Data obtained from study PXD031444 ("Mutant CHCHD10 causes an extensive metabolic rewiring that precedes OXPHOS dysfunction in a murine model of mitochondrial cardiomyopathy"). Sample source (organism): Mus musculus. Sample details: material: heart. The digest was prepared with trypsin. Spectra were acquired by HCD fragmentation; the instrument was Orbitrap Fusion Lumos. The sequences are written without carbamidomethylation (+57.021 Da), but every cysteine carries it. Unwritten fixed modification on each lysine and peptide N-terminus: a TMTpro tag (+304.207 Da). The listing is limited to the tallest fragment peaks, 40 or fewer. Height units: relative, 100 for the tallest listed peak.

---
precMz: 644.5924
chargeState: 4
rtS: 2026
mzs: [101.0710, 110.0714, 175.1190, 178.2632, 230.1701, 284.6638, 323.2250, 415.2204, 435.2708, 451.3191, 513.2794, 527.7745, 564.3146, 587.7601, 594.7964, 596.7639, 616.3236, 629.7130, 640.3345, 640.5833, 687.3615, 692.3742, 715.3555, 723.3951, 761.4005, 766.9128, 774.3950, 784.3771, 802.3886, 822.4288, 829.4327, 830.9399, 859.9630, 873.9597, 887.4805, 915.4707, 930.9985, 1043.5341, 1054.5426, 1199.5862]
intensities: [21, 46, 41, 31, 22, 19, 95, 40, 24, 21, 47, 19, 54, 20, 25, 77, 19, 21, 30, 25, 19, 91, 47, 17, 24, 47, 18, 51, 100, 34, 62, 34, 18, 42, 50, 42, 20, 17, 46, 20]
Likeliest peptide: IRENMASLQSSPQHQELFR (confidence 90%)
Mods: only the fixed ones
Monoisotopic mass: 2574.3297 Da
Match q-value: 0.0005
Protein match: Very long-chain specific acyl-CoA dehydrogenase, mitochondrial (Acadvl, P50544)
Protein's organism: Mus musculus
Precursor neutral mass: 2574.340 Da
Fragment matches: 175.1190 y1, 435.2708 y3, 564.3146 y4, 692.3742 y5, 829.4327 y6, 415.2204 y6 2+, 1054.5426 y8, 527.7745 y8 2+, 761.4005 b11 2+, 873.9597 b13 2+, 640.3345 precursor-NH3 4+, 101.0710 immonium Q, 110.0714 immonium H, 640.5833 precursor-NH3 4+ 13C